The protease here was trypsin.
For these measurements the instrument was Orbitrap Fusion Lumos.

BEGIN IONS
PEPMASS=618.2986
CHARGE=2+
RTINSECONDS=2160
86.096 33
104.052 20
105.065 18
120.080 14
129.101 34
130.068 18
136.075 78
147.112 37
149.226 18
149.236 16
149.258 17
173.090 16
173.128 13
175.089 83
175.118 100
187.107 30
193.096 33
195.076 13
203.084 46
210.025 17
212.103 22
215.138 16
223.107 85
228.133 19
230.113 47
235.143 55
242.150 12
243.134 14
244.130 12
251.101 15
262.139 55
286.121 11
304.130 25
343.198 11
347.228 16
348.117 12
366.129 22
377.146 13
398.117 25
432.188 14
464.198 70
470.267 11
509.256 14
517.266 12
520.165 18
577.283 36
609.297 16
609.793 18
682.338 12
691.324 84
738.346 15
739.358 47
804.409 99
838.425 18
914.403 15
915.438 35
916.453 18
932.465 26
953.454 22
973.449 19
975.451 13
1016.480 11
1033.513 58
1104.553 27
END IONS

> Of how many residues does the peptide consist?
Its length is 11 residues.

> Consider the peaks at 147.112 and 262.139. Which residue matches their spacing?
It works out to 115.027, which fits aspartate (D) (residue mass 115.027).

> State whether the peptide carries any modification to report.
No, none.

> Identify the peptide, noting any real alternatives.
MATQINISDDK - 0.99

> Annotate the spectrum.
y7 at 804.409; y6 at 691.324; a2 at 175.089; y4 at 464.198; y9 at 1033.513; y2 at 262.139; int TQ at 230.113; b2 at 203.084; y1 at 147.112; y5 at 577.283; y8-17 at 915.438; y1-18 at 129.101; imm(L/I) at 86.096; y10 at 1104.553; y8 at 932.465; b3 at 304.130; int TQ-18 at 212.103; imm(M) at 104.052; int IN at 228.133; prec-17^2+ at 609.793; prec-18^2+ at 609.297; int AT at 173.090; b4 at 432.188; int QI at 242.150; y2-18 at 244.130; y9^2+ at 517.266; int TQI at 343.198; y9-17 at 1016.480; b3-18 at 286.121

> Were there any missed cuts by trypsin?
Missed cleavages: none.

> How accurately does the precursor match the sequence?
Compared with the calculated m/z (618.3005), the error amounts to -3.0 ppm.

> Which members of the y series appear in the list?
y1, y2, y4, y5, y6, y7, y8, y9 and y10.

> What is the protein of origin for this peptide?
histidine kinase (MMP1303, Q6LXP6), residues 381 to 391.